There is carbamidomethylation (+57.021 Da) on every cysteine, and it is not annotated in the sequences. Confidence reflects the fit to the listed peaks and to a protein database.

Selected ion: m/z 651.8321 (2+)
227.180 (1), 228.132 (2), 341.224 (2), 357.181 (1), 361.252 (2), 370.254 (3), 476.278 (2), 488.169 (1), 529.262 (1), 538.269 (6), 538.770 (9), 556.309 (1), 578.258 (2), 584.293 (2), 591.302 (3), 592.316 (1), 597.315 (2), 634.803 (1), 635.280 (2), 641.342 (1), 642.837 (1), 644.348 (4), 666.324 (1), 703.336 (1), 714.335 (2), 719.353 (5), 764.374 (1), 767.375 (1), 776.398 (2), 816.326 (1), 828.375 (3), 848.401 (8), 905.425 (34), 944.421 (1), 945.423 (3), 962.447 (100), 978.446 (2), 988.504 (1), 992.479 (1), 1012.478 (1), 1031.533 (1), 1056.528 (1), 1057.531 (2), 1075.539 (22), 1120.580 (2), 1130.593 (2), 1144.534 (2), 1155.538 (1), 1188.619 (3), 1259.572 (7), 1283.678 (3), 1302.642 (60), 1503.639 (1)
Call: GGILGGEQDDLTK, high, 99%
Modified residues: none
Formula: C54H91N15O22
Calculated monoisotopic mass: 1301.6463 Da
Measured neutral mass: 1301.650 Da
Cleavage: one end was not made by the enzyme
Order not shown by the fragments: D10-K13
Fragment assignments:
228.132,b(3)
341.224,b(4)
357.181,int. LGGE
476.278,y(4)
529.262,y(10)-H2O++
538.269,y(10)++
556.309,a(7)
584.293,b(7)
591.302,y(5)
642.837,precursor-H2O++
719.353,y(6)
848.401,y(7)
905.425,y(8)
944.421,y(9)-H2O
945.423,y(9)-NH3
962.447,y(9)
1057.531,y(10)-H2O
1075.539,y(10)
1188.619,y(11)

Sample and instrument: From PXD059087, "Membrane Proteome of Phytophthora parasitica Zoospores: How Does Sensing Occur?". Biological source: Phytophthora nicotianae. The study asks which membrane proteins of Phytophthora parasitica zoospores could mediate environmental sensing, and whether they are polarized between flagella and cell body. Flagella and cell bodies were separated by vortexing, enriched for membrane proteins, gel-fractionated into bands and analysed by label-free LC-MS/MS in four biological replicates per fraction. Recorded for this sample: material: zoospore flagella membrane fraction; time: zoospore stage; medium: V8 liquid medium, then 2% water agar for 7 days, zoospores released in water; extract: membrane-enriched (Mem-PER), SDS-PAGE gel band in-gel tryptic digest. Digestion enzyme: trypsin. Note that the instrument was timsTOF Pro.